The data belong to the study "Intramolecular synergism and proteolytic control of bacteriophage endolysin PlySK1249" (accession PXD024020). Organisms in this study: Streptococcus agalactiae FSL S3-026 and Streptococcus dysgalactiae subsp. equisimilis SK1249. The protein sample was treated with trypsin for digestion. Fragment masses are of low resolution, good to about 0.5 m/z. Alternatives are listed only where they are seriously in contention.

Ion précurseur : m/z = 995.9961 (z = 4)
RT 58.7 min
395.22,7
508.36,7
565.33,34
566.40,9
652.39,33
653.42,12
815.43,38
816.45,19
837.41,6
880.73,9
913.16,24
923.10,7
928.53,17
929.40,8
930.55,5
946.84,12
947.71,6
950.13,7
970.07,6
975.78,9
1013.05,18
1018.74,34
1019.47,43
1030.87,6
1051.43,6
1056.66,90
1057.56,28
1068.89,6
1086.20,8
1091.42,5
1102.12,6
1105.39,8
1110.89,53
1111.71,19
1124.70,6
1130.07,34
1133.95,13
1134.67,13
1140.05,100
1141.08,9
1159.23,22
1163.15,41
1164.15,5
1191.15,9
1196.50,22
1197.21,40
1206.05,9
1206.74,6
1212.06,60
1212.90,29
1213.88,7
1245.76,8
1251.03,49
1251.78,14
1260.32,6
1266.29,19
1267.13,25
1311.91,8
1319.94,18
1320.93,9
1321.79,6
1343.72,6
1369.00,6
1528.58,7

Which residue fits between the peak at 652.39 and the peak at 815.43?
The two peaks differ by 163.04; this matches tyrosine (Y), residue mass 163.06.

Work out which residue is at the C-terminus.
Residue: arginine (R).

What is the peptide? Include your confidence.
- NAYFVNANSPHKPGVVDGNRQEIIDTSELYSGIYGR (secure)

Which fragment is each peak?
y3 at 395.22; y4 at 508.36; y5 at 565.33; y5 iso1 at 566.40; y6 at 652.39; y6 iso1 at 653.42; y7 at 815.43; y7 iso1 at 816.45; b25+++ at 913.16; y8 at 928.53; y8 iso1 at 929.40; b26+++ at 946.84; b27+++ at 975.78; b28+++ at 1018.74; b29+++ at 1056.66; y19++ at 1086.20; b30+++ at 1110.89; b21-H2O++ at 1124.70; y20-H2O++ at 1134.67; b33+++ at 1196.50; y33+++ at 1212.06; b34+++ at 1251.03; y34+++ at 1266.29; y24++ at 1319.94; b12 at 1343.72

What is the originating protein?
DUF2815 family protein (WA45_01145, A0AAW3HUI5, Streptococcus agalactiae), residues 100 to 135 (shared; other genes: 4).

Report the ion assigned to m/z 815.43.
At m/z 815.43: y7, corresponding to the last 7 residues (YSGIYGR), charge 1+.

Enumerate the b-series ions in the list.
b12, b25, b26, b27, b28, b29, b30, b33 and b34.

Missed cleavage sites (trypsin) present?
1 found, after R20.